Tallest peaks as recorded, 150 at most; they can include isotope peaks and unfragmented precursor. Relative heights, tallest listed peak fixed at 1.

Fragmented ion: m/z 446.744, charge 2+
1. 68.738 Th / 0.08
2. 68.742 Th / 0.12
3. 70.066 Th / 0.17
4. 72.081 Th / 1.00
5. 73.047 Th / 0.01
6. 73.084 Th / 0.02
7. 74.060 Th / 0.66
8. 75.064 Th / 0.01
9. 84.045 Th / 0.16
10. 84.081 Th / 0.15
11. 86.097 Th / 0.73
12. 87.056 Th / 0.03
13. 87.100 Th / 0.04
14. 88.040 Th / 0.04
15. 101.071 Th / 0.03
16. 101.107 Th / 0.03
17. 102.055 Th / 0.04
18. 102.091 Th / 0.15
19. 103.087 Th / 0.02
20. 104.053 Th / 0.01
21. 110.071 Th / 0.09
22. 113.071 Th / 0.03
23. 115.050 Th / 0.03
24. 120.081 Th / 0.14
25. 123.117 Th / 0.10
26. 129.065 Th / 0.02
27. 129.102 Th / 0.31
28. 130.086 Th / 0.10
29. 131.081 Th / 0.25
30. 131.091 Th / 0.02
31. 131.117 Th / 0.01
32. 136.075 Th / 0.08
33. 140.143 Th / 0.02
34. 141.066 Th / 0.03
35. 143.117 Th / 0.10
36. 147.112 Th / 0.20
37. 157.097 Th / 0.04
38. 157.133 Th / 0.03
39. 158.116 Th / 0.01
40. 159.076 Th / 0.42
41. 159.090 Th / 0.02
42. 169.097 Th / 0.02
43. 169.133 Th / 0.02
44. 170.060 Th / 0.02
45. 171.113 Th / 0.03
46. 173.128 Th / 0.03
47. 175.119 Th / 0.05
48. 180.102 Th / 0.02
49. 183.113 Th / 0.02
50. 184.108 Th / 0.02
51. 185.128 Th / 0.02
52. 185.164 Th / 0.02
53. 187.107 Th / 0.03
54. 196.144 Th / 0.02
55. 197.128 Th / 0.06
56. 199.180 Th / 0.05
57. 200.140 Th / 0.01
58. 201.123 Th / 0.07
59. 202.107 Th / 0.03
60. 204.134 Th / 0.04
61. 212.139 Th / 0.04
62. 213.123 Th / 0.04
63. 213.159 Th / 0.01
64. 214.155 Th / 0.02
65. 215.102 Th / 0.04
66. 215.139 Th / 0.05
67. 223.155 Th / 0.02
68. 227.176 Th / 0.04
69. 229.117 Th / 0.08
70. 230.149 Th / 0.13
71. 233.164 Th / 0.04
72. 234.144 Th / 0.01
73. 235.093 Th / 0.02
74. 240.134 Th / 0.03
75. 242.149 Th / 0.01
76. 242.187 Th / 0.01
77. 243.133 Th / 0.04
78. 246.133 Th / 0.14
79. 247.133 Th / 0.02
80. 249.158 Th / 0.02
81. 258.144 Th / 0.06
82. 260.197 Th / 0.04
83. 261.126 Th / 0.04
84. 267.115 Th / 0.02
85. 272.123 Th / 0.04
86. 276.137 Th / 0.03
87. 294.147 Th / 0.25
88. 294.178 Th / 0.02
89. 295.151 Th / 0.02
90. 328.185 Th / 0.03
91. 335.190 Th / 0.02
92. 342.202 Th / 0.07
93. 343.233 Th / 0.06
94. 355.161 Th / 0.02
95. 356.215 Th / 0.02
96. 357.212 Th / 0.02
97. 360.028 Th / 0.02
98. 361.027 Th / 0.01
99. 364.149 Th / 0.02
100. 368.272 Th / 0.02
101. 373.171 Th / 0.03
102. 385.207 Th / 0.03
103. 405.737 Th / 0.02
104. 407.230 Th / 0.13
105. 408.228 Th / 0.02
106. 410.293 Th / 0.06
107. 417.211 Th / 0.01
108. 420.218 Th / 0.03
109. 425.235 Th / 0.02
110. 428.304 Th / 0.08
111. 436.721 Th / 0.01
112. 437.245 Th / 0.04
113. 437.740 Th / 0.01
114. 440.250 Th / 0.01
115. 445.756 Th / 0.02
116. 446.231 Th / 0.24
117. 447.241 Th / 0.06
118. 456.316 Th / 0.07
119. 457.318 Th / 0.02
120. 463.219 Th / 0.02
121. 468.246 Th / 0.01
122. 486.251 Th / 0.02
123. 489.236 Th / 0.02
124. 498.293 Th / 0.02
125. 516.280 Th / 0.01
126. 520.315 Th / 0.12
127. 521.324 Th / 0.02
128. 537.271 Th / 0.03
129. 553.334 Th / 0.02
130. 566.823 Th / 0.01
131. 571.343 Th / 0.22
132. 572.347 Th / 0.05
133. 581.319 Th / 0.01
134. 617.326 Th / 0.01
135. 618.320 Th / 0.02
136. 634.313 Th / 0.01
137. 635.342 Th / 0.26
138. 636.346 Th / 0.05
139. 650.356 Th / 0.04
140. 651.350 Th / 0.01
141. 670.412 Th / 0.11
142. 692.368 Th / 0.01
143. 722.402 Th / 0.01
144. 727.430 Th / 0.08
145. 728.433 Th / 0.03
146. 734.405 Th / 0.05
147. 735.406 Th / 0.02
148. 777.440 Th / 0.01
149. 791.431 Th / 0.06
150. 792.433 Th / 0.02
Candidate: TGVDLLM(+15.99)K
Certainty: confident
Modified residues: oxidation on M7; Chemical formula: C38H69N9O13S; Theoretical neutral mass: 891.4736 Da; Explained intensity: 65%; Bonds covered: 7 of 7; Source protein: Actin-related protein 2/3 complex subunit 5 (arpc5a, Q803M7); Position in protein: 100-107; Precursor neutral mass: 891.473 Da; Order not shown by the fragments: none
Assigned peaks:
72.081 Imm-V
73.084 Imm-V isotope
74.060 a1
75.064 a1 isotope
84.081 Imm-K-NH3
86.097 Imm-L/I
87.100 Imm-L/I isotope
88.040 Imm-D
101.107 Imm-K
104.053 Imm-M
129.102 y1-H2O
130.086 y1-NH3
131.081 a2
131.091 y1-NH3 isotope
141.066 b2-H2O
147.112 y1
157.097 int(GV)
159.076 b2
187.107 int(VD-CO)
199.180 int(LL-CO)
201.123 int(DL-CO)
215.102 int(VD)
227.176 int(LL)
229.117 int(DL)
230.149 a3
240.134 b3-H2O
258.144 b3
261.126 int(LM(+15.99))
272.123 int(GVD)
276.137 y2-H2O
294.147 y2
295.151 y2 isotope
328.185 int(VDL)
342.202 int(DLL)
343.233 y3-CH4SO
355.161 b4-H2O
373.171 b4
385.207 int(GVDL)
407.230 y3
437.740 p-H2O 2+
456.316 y4-CH4SO
457.318 y4-CH4SO isotope
468.246 b5-H2O
486.251 b5
489.236 int(DLLM(+15.99))
520.315 y4
571.343 y5-CH4SO
572.347 y5-CH4SO isotope
617.326 y5-H2O
618.320 y5-NH3
635.342 y5
636.346 y5 isotope
670.412 y6-CH4SO
727.430 y7-CH4SO
728.433 y7-CH4SO isotope
734.405 y6
735.406 y6 isotope
791.431 y7
792.433 y7 isotope

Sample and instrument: Organism(s): Danio rerio. Sample details: material: whole brain homogenate. Protein digestion was performed with trypsin. Analysis was carried out on Q Exactive.